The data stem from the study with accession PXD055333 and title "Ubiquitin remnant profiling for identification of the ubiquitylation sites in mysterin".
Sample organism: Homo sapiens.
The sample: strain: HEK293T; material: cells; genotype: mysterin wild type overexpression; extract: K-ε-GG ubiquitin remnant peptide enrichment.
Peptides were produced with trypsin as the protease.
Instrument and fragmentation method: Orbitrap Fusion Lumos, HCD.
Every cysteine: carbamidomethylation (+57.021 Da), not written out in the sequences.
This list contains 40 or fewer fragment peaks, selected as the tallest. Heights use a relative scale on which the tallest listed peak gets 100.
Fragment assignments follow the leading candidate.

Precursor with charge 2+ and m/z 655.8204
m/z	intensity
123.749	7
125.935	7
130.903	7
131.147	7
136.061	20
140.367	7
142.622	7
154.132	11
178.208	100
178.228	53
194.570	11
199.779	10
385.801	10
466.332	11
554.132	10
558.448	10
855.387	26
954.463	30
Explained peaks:
ion	m/z
y7	855.387
y8	954.463
Candidate: NK(+114.04)VETFSESR
P(correct): 60%
Neutral mass: 1309.626 Da